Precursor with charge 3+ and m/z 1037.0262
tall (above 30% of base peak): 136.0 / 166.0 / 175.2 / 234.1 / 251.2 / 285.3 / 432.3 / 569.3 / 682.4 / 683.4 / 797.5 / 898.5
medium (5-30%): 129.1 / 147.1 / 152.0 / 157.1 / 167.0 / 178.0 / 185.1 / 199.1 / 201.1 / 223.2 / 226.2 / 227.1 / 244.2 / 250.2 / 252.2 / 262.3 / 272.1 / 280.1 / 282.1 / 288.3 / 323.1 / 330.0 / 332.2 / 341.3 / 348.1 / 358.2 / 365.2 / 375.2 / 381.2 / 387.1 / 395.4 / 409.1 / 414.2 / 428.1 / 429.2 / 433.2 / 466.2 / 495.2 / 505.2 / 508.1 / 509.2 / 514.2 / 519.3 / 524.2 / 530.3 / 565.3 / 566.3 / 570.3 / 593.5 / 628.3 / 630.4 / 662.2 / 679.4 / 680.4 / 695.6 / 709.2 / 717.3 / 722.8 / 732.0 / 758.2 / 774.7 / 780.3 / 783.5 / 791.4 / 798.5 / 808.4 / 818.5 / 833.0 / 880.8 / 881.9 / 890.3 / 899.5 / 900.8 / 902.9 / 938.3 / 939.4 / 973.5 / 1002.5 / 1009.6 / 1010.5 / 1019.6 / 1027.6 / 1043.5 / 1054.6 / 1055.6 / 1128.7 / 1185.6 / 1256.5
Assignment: LHNENAEMDSDS(ph)S(ph)S(ph)S(ph)GTETDLHGSLR - low; alternatively LHNENAEMDS(ph)DS(ph)S(ph)SS(ph)GTETDLHGSLR - very low; alternatively LHNENAEMDS(ph)DS(ph)SS(ph)S(ph)GTETDLHGSLR - very low; alternatively LHNENAEMDS(ph)DSS(ph)S(ph)S(ph)GTETDLHGSLR - very low
Source protein: Ubiquitin-conjugating enzyme E2 Z (Ube2z, Q3UE37)
Location: 330-355
Protein's organism: Mus musculus
Annotation, assuming the first:
| m/z | ion |
|---|---|
| 175.2 | y(1)+ |
| 288.3 | y(2)+ |
| 375.2 | y(3)+ |
| 432.3 | y(4)+ |
| 569.3 | y(5)+ |
| 285.3 | y(5)++ |
| 682.4 | y(6)+ |
| 797.5 | y(7)+ |
| 898.5 | y(8)+ |
| 1027.6 | y(9)+ |
| 1128.7 | y(10)+ |
| 1185.6 | y(11)+ |
| 593.5 | y(11)++ |
| 251.2 | b(2)+ |
| 365.2 | b(3)+ |
| 679.4 | b(6)+ |
| 808.4 | b(7)+ |
| 939.4 | b(8)+ |
| 1256.5 | b(11)+ |
| 358.2 | y(3)-NH3+ |
| 414.2 | y(4)-H2O+ |
| 1009.6 | y(9)-H2O+ |
| 348.1 | b(3)-NH3+ |
| 223.2 | a(2)+ |
| 433.2 | y(4)+ M+1 |
| 570.3 | y(5)+ M+1 |
| 798.5 | y(7)+ M+1 |
| 899.5 | y(8)+ M+1 |

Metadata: The material is from Mus musculus. Run on Orbitrap Fusion Lumos. Fragment tolerance: 0.5 m/z.